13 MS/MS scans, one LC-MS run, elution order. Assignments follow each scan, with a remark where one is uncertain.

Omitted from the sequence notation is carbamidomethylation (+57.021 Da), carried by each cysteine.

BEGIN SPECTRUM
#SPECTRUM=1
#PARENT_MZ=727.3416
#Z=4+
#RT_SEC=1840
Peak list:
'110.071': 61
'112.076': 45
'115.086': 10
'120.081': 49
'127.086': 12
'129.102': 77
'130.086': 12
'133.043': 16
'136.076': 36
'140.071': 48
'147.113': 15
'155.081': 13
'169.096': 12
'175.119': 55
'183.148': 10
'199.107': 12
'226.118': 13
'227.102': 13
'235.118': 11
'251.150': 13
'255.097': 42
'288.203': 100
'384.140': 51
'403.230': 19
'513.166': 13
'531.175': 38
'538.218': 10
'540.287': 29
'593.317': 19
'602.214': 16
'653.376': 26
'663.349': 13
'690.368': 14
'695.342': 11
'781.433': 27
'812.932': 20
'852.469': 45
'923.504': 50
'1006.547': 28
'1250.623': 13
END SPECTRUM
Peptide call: HAGFSCSSFVSDGPPERTPSLPPHSPR - 0.60
Neutral mass: 2905.337 Da
Fragment matches:
mz,ion
175.119,y1 +R
593.317,y5
690.368,y6 +P
812.932,y15++
110.071,imm(H)
120.081,imm(F)
133.043,imm(C(cam))

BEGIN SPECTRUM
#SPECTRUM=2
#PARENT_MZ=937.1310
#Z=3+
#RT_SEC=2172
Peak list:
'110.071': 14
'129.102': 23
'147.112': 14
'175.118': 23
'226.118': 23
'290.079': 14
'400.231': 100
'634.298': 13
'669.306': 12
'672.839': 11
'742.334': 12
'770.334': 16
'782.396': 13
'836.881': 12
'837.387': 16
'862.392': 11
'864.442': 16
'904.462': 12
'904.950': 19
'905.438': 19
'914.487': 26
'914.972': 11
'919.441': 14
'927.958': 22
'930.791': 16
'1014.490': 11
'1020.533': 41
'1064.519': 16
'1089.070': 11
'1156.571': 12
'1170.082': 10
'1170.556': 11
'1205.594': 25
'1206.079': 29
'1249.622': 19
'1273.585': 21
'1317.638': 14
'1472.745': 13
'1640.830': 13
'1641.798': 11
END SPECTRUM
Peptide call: CEFPVHPDGASALPAAPPGLRPGDPQR - 0.60
Neutral mass: 2808.371 Da
Fragment matches:
mz,ion
175.118,y1 +R
400.231,y3 +PQ
914.487,y19++
1020.533,y21++ +PD
1089.070,y22++ +H
290.079,b2 +CE
770.334,b6
1205.594,b24++
742.334,a6
110.071,imm(H)

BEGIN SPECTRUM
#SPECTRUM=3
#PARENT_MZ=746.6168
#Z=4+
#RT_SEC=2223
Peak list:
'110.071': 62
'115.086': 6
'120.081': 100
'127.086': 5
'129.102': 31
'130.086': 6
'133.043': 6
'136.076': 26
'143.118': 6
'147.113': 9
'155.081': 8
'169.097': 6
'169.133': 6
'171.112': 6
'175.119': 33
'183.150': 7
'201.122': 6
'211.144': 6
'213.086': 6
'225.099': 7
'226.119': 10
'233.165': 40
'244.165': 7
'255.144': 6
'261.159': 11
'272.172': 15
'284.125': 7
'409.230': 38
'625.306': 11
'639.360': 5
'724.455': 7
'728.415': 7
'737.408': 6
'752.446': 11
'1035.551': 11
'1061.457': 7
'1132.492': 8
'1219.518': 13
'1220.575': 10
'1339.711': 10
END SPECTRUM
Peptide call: FLGISPRQIPADANFHSASFSDTDHPR - 0.90
Neutral mass: 2982.438 Da
Fragment matches:
mz,ion
175.119,y1 +R
272.172,y2 +P
409.230,y3 +H
625.306,y5 +TD
1061.457,y9
1132.492,y10 +A
1219.518,y11 +S
261.159,b2 +FL
255.144,y2-NH3
639.360,b12-H2O++
233.165,a2
143.118,int LG-CO
169.097,int PA
171.112,int LG
183.150,int IP-CO
201.122,int IS
211.144,int IP
225.099,int HS
284.125,int PAD
110.071,imm(H)
120.081,imm(F)

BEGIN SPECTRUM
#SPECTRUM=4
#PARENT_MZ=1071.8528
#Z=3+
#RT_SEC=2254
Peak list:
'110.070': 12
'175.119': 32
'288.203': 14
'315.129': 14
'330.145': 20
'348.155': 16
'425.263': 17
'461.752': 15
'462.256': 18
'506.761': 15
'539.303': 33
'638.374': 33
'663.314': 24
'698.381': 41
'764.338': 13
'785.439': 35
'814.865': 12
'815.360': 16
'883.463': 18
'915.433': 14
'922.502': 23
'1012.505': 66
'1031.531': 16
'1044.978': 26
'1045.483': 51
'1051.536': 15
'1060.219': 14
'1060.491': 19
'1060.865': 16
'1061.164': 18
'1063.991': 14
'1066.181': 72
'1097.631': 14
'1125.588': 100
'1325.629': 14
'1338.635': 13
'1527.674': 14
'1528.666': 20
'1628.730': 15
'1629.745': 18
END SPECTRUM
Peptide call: RAEELVGQELPYSLTSDNCEHFVNHLR - 0.99
Neutral mass: 3212.537 Da
Fragment matches:
mz,ion
175.119,y1 +R
288.203,y2 +L
425.263,y3 +H
539.303,y4 +N
638.374,y5 +V
785.439,y6 +F
922.502,y7 +H
461.752,y7++
1051.536,y8 +E
1325.629,y10 +NC
663.314,y10++
1527.674,y12 +SD
764.338,y12++
1628.730,y13 +T
814.865,y13++
1044.978,y17++
698.381,b6
883.463,b8 +GQ
1012.505,b9 +E
506.761,b9++
1125.588,b10 +L
1066.181,parent-NH3+++
315.129,int GQE
330.145,int PYS-H2O
348.155,int PYS
110.070,imm(H)
815.360,y13++ M+1
1045.483,y17++ M+1
1528.666,y12 M+1
1629.745,y13 M+1

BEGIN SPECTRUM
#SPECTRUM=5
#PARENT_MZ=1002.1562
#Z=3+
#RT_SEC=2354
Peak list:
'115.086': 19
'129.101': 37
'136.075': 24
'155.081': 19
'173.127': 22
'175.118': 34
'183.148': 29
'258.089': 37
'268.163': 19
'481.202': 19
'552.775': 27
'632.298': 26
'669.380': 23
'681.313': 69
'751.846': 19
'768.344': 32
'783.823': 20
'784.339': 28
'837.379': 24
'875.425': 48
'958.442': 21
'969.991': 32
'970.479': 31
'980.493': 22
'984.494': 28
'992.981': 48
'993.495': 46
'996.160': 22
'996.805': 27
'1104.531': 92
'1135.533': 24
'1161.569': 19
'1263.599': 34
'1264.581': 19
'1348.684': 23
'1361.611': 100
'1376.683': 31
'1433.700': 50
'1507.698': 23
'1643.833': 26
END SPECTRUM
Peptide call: SIEQRSSSPYQLGPLPCPGLQVESSCK - 0.90
Neutral mass: 3003.447 Da
Fragment matches:
mz,ion
481.202,y4
837.379,y7 +QVE
1104.531,y10 +PGL
552.775,y10++
1264.581,y11 +C
1361.611,y12 +P
681.313,y12++
875.425,b8
1135.533,b10 +PY
1263.599,b11 +Q
632.298,b11++
1376.683,b12 +L
1433.700,b13 +G
1643.833,b15 +PL
129.101,y1-H2O
173.127,a2
1348.684,a12
996.160,parent-H2O+++
155.081,int GP
258.089,int PC
268.163,int LGP
136.075,imm(Y)

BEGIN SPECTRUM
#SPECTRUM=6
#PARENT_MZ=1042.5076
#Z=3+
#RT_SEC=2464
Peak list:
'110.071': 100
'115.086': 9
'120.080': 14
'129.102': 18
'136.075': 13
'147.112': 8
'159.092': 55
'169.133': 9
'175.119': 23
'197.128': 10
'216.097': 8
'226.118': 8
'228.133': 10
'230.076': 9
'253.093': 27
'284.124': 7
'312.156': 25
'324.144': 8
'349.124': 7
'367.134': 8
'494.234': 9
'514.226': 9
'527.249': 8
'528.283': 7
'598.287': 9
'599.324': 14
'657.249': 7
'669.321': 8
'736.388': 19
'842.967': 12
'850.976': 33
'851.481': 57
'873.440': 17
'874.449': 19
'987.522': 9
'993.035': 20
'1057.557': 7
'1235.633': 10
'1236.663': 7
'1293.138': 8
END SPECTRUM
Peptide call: MSWHDNLEEPADARFLNLIHHAAQGPR - 0.90
Neutral mass: 3124.501 Da
Fragment matches:
mz,ion
175.119,y1 +R
528.283,y5
599.324,y6 +A
736.388,y7 +H
873.440,y8 +H
850.976,y15++
657.249,b5
228.133,int NL
230.076,int DN
253.093,int HD
284.124,int PAD
324.144,int WH
367.134,int HDN
110.071,imm(H)
120.080,imm(F)
159.092,imm(W)
851.481,y15++ M+1
874.449,y8 M+1

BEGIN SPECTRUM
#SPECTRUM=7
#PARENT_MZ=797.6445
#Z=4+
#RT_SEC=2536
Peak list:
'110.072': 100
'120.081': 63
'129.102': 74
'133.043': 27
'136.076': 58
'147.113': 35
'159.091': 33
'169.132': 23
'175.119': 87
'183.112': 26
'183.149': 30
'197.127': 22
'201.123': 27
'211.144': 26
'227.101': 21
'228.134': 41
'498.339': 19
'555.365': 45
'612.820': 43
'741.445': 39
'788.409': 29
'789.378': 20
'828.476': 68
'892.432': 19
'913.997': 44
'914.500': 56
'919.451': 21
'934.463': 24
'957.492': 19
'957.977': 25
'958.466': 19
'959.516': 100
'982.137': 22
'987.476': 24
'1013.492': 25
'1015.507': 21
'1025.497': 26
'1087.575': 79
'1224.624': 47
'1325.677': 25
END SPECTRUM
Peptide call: INCNNFRLLQNSETSATHQMSWGPLIR - 0.90
Neutral mass: 3186.549 Da
Fragment matches:
mz,ion
175.119,y1 +R
498.339,y4 +PLI
555.365,y5 +G
741.445,y6 +W
828.476,y7 +S
959.516,y8 +M
1087.575,y9 +Q
1224.624,y10 +H
612.820,y10++
1325.677,y11 +T
957.977,y17++
987.476,y25+++
1025.497,y26+++ +N
228.134,b2 +IN
892.432,y16-NH3++
1013.492,y18-NH3++
183.149,int PL-CO
211.144,int PL
110.072,imm(H)
120.081,imm(F)
133.043,imm(C(cam))
159.091,imm(W)

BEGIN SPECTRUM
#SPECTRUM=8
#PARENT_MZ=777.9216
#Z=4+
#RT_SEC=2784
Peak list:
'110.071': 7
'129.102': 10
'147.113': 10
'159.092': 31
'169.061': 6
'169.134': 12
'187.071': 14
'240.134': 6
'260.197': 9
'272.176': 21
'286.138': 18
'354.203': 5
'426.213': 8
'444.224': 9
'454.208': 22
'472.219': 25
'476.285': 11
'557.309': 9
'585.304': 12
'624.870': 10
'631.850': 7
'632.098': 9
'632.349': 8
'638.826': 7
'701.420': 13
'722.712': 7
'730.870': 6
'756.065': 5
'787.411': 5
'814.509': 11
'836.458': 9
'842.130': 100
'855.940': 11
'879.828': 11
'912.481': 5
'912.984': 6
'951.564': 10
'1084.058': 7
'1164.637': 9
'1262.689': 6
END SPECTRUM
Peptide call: EGVWIPVSLHRPWESSPSIHIVNEVLK - 0.90
Neutral mass: 3107.657 Da
Fragment matches:
mz,ion
147.113,y1 +K
260.197,y2 +L
701.420,y6
814.509,y7 +I
951.564,y8 +H
476.285,y8++
624.870,y11++ +PSI
1164.637,y20++
1262.689,y22++ +PV
842.130,y22+++
879.828,y23+++ +I
187.071,b2 +EG
286.138,b3 +V
472.219,b4 +W
585.304,b5 +I
129.102,y1-H2O
169.061,b2-H2O
454.208,b4-H2O
444.224,a4
557.309,a5
110.071,imm(H)
159.092,imm(W)

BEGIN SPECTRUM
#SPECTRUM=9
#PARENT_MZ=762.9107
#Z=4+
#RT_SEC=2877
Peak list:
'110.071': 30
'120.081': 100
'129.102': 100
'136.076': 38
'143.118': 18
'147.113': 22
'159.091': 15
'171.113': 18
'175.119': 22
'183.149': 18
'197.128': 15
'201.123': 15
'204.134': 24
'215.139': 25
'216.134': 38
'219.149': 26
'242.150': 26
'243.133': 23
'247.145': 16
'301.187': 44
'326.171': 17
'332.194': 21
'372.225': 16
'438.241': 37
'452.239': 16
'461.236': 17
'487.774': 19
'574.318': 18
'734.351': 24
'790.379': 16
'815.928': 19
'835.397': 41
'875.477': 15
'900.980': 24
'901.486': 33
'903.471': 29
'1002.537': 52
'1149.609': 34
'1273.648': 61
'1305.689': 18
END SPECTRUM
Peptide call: LENYRNLVFVGIAASKPDLITCLEQGK - 0.99
Neutral mass: 3047.614 Da
Fragment matches:
mz,ion
147.113,y1 +K
204.134,y2 +G
332.194,y3 +Q
461.236,y4 +E
574.318,y5 +L
734.351,y6 +C
835.397,y7 +T
1273.648,y11
815.928,y15++
900.980,y17++ +GI
243.133,b2 +LE
790.379,b6
903.471,b7 +L
452.239,b7++
1002.537,b8 +V
1149.609,b9 +F
1305.689,b11 +VG
129.102,y1-H2O
215.139,a2
875.477,a7
143.118,int GI-CO
171.113,int GI
216.134,int SK
219.149,int VF-CO
242.150,int GIA
247.145,int VF
326.171,int PDL
120.081,imm(F)
136.076,imm(Y)
901.486,y17++ M+1

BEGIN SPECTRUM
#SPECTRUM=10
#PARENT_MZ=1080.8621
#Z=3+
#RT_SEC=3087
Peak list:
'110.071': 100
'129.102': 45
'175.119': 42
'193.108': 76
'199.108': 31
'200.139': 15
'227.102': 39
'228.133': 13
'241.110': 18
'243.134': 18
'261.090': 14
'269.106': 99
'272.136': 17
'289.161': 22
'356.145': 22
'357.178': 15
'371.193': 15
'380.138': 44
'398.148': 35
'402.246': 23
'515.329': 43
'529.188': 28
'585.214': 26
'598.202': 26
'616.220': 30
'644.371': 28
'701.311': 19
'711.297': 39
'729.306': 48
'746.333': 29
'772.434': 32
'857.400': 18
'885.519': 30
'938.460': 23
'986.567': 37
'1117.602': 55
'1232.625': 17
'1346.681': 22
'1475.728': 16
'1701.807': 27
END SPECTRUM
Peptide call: HMEMSLKVLENINPEENDMTLQELLNR - 0.99
Neutral mass: 3239.564 Da
Fragment matches:
mz,ion
175.119,y1 +R
289.161,y2 +N
402.246,y3 +L
515.329,y4 +L
644.371,y5 +E
772.434,y6 +Q
885.519,y7 +L
986.567,y8 +T
1117.602,y9 +M
1232.625,y10 +D
1346.681,y11 +N
1701.807,y14 +PEE
269.106,b2 +HM
398.148,b3 +E
529.188,b4 +M
616.220,b5 +S
729.306,b6 +L
857.400,b7 +K
272.136,y2-NH3
380.138,b3-H2O
711.297,b6-H2O
938.460,b8-H2O
241.110,a2
701.311,a6
199.108,int PE-CO
200.139,int NI-CO
227.102,int PE
228.133,int NI
243.134,int LE
261.090,int ME
356.145,int PEE
357.178,int LEN
371.193,int LQE
585.214,int PEEND
110.071,imm(H)

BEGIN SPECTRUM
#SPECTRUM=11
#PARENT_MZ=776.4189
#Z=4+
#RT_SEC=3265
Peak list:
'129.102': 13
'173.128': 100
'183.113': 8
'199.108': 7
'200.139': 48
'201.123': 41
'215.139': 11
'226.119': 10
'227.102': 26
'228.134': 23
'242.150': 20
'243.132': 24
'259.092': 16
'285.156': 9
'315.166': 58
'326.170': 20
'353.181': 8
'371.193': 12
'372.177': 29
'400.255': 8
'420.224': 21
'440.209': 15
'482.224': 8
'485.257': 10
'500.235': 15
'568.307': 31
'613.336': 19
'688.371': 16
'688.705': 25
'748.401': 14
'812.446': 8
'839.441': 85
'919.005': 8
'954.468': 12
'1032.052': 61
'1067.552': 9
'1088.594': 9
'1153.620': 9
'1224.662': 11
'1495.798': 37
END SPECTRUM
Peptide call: SLNIGALEELPEVNKPAFLLDPEKYFR - 0.90
Neutral mass: 3101.646 Da
Fragment matches:
mz,ion
243.132,y3++ +YFR
839.441,y6 +PEK
420.224,y6++
954.468,y7 +D
1067.552,y8 +L
1495.798,y12
748.401,y12++
812.446,y13++ +K
919.005,y15++ +VN
1032.052,y17++ +PE
688.371,y17+++
1088.594,y18++ +L
201.123,b2 +SL
315.166,b3 +N
183.113,b2-H2O
173.128,a2
199.108,int PE-CO
200.139,int LN-CO
227.102,int PE
228.134,int LN
242.150,int IGA
259.092,int EE
285.156,int NIG
326.170,int PEV
371.193,int GALE
372.177,int LEE
485.257,int LEEL
568.307,int PEVNK
688.705,y17+++ M+1

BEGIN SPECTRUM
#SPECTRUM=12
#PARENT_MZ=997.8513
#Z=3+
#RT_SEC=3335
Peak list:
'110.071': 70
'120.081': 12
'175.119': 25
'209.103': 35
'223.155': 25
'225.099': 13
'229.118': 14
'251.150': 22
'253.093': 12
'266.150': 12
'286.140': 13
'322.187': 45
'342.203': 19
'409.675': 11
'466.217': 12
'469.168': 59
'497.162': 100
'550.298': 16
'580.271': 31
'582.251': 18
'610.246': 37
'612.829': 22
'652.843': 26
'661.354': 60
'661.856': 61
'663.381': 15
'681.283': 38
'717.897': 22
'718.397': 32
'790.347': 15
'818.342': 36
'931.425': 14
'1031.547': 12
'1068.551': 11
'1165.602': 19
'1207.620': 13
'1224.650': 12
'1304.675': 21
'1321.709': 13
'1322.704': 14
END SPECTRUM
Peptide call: DEDHIAHIVELLGDIPPAFALSGRYSR - 0.90
Neutral mass: 2990.532 Da
Fragment matches:
mz,ion
175.119,y1 +R
1224.650,y11
612.829,y11++
1321.709,y12 +P
661.354,y12++
717.897,y13++ +I
497.162,b4
610.246,b5 +I
681.283,b6 +A
818.342,b7 +H
409.675,b7++
931.425,b8 +I
466.217,b8++
580.271,b10++ +VE
1207.620,y11-NH3
1304.675,y12-NH3
652.843,y12-NH3++
1068.551,b20-H2O++
469.168,a4
582.251,a5
790.347,a7
209.103,int AH
223.155,int HI-CO
225.099,int DH-CO
229.118,int VE
251.150,int HI
253.093,int DH
266.150,int PPA
286.140,int LGD
322.187,int HIA
342.203,int IVE
110.071,imm(H)
120.081,imm(F)
661.856,y12++ M+1
718.397,y13++ M+1
1322.704,y12 M+1

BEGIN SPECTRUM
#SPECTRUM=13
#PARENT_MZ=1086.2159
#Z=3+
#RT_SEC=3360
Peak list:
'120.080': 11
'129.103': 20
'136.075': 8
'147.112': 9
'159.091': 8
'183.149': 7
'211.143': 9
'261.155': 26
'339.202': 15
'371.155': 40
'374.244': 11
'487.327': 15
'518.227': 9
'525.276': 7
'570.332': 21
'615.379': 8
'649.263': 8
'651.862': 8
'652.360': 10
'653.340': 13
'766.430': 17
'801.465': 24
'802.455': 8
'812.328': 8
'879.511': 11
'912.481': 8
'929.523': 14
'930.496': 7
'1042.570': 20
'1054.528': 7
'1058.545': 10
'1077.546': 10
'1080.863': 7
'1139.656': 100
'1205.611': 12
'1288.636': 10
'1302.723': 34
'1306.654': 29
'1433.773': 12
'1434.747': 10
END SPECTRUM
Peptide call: FKVVLNSCWATPSADFMYPLQWQLINK - 0.90
Neutral mass: 3255.626 Da
Fragment matches:
mz,ion
147.112,y1 +K
261.155,y2 +N
374.244,y3 +I
487.327,y4 +L
615.379,y5 +Q
801.465,y6 +W
929.523,y7 +Q
1139.656,y9 +PL
570.332,y9++
1302.723,y10 +Y
651.862,y10++
1433.773,y11 +M
1205.611,b10
1306.654,b11 +T
129.103,y1-H2O
912.481,y7-NH3
930.496,b8-H2O
1288.636,b11-H2O
183.149,int PL-CO
211.143,int PL
339.202,int PLQ
371.155,int PSAD
518.227,int PSADF
649.263,int PSADFM
653.340,int PLQWQ
766.430,int PLQWQL
120.080,imm(F)
136.075,imm(Y)
159.091,imm(W)
652.360,y10++ M+1

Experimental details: The sample: run type: standard. For these spectra the fragmentation method was HCD. No biological sample was used; the peptides were synthesised.